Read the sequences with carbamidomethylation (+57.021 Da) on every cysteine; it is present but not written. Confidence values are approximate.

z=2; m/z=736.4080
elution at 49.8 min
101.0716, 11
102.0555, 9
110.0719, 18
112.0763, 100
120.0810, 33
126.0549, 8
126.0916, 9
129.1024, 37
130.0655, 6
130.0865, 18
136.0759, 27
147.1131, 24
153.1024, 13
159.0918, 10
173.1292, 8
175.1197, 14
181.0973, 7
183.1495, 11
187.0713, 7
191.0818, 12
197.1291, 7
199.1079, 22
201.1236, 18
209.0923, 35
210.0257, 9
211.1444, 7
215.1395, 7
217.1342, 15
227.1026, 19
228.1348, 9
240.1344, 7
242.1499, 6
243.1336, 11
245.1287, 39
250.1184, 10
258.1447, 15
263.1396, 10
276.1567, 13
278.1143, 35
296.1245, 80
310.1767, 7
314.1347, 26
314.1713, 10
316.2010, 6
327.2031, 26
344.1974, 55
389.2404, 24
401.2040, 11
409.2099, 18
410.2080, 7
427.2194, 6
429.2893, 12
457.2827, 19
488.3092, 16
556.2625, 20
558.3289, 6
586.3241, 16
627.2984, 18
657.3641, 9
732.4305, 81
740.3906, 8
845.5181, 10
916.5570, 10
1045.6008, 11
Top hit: [+42.0106]-PSSIEAIPFVIEK (confidence 0.99)
Modified residues: acetylation on the N-terminus; Molecular formula: C69H110N14O21; Monoisotopic mass: 1470.7970 Da; Explained intensity: 74%; Observed mass: 1470.801 Da; Order not fixed by the main ion series: P1-S2, P8-F9
Fragment ions: 147.1131 is y1, 276.1567 is y2, 389.2404 is y3, 488.3092 is y4, 732.4305 is y6, 845.5181 is y7, 916.5570 is y8, 1045.6008 is y9, 227.1026 is b2, 314.1347 is b3, 427.2194 is b4, 556.2625 is b5, 627.2984 is b6, 740.3906 is b7, 129.1024 is y1-18, 130.0865 is y1-17, 258.1447 is y2-18, 209.0923 is b2-18, 296.1245 is b3-18, 409.2099 is b4-18, 112.0763 is a1, 199.1079 is a2, 173.1292 is internal SI-28, 183.1495 is internal IP-28, 201.1236 is internal SI, 211.1444 is internal IP, 215.1395 is internal IE-28, 217.1342 is internal PF-28, 243.1336 is internal IE, 245.1287 is internal PF, 314.1713 is internal IEA, 344.1974 is internal PFV, 401.2040 is internal SIEA, 457.2827 is internal IPFV, 586.3241 is internal PFVIE, 102.0555 is E immonium, 120.0810 is F immonium

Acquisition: organism=Homo sapiens. Sample conditions: material: ejaculated spermatozoa. Cleaved with trypsin. Which fragmentation method? HCD.